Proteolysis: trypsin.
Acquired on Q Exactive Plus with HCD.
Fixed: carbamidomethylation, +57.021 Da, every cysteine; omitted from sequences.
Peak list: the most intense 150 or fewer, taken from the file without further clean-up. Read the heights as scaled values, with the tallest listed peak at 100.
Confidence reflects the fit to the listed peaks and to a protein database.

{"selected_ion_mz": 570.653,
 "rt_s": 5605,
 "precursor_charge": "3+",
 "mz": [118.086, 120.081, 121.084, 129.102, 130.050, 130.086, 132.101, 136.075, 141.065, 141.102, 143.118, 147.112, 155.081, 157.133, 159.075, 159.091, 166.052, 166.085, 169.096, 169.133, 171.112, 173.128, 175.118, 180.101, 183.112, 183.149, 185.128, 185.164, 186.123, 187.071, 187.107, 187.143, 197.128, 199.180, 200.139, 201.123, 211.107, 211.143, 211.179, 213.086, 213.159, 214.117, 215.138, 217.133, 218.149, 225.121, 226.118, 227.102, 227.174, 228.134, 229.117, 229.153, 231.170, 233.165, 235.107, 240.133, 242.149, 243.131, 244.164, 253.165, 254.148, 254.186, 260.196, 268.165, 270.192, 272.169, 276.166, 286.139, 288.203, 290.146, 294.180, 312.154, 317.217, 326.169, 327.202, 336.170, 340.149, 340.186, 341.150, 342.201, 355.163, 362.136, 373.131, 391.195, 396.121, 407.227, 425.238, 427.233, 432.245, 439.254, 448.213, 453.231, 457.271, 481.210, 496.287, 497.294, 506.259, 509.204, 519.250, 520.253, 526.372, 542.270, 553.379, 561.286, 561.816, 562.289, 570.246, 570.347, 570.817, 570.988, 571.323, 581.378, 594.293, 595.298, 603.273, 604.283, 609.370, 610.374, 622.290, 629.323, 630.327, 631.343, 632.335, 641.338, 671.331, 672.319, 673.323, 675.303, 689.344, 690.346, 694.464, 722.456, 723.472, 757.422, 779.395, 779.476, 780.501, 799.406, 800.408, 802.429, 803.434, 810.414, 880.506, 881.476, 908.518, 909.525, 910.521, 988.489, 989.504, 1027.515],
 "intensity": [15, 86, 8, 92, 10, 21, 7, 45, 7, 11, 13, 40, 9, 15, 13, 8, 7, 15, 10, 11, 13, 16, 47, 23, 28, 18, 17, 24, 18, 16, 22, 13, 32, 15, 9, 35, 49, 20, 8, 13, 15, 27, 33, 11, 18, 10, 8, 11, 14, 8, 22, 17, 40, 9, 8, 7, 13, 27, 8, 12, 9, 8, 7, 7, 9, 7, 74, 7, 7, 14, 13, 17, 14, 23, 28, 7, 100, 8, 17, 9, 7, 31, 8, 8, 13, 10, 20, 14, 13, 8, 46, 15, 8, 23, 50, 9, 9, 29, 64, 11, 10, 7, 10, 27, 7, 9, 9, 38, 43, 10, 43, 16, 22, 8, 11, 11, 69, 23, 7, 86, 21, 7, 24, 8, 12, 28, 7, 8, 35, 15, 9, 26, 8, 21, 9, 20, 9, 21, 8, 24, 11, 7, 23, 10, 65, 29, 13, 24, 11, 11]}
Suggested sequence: LRPEILGEIQDEVAK
Probability: 0.99
Alternatives: none in contention
PTMs: none | Elemental formula: C75H128N20O25 | Matched intensity: 28% | Precursor neutral mass: 1708.937 Da | Order not fixed by the main ion series: L1-R2, P3-E4, D11-E12
Identified fragments:
y1 147.112
y2 218.149
y3 317.217
y5 561.286
y6 689.344
y7 802.429
y9 988.489
b2 270.192
b4 496.287
b5 609.370
b6 722.456
b7 779.476
b8 908.518
y1-18 129.102
y1-17 130.086
y2-18 200.139
y2-17 201.123
y6-18 671.331
y6-17 672.319
y6-18^2 336.170
b2-17 253.165
b3-18^2 175.118
b4-17^2 240.133
a5 581.378
a6 694.464
int(PEI) 340.186
b4+i 497.294
y5+i 562.289
b5+i 610.374
y6-17+i 673.323
y6+i 690.346
y7+i 803.434
b8+i 909.525
b8+2i 910.521